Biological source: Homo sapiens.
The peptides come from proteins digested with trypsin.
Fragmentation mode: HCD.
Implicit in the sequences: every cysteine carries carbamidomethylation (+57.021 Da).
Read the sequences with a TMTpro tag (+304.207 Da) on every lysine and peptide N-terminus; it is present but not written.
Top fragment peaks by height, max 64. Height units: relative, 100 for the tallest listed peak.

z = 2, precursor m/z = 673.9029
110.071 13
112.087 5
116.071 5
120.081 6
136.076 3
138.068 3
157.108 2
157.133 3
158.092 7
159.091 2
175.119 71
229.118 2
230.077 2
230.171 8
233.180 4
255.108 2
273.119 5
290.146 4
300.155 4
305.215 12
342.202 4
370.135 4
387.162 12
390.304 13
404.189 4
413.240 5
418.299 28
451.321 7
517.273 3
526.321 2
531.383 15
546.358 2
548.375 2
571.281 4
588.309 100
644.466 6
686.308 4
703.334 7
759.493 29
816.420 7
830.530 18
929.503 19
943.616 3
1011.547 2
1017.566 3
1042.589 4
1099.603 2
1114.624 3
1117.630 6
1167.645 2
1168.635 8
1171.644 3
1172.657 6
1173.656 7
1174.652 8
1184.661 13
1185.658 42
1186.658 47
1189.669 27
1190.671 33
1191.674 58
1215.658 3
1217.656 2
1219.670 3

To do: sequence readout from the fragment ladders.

Charge 2+ and m/z 673.9029 put the neutral mass of the precursor at 1345.791 Da.

Reading from the C-terminal end, the y series starts at water plus a proton (19.018):
y1 175.119: +156.101 = R
y2 290.146: +115.027 = D
y3 404.189: +114.043 = N
y4 517.273: +113.084 = L/I
y5 588.309: +71.036 = A
y6 703.334: +115.025 = D
y7 816.420: +113.086 = L/I
y8 929.503: +113.083 = L/I
The last y ion falls 417.30 short of MH+, which corresponds to L/I with the terminal +304.21

b series, read from the N-terminus, starting from a proton (1.007):
b1 418.299: +417.292 = L/I with the terminal +304.21
b2 531.383: +113.084 = L/I
b3 644.466: +113.083 = L/I
b4 759.493: +115.027 = D
b5 830.530: +71.037 = A
b6 943.616: +113.086 = L/I
Remaining mass between the last b ion and MH+ - H2O: 385.17 = a stretch that the mass alone does not identify

The peptide matched here is IILDAINDR; its mass is calculated as 1345.789 Da. Telling L from I takes more than these masses.

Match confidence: 99%
Marked peaks: 112.087 (Imm-R-NH3), 157.108 (y1-H2O), 158.092 (y1-NH3), 175.119 (y1), 229.118 (int(LD)), 230.077 (int(ND)), 273.119 (y2-NH3), 290.146 (y2), 300.155 (int(LDA)), 305.215 (whole tag), 342.202 (int(ILD)), 387.162 (y3-NH3), 390.304 (a1), 404.189 (y3), 413.240 (int(ILDA)), 418.299 (b1), 517.273 (y4), 531.383 (b2), 571.281 (y5-NH3), 588.309 (y5), 644.466 (b3), 686.308 (y6-NH3), 703.334 (y6), 759.493 (b4), 816.420 (y7), 830.530 (b5), 929.503 (y8), 943.616 (b6)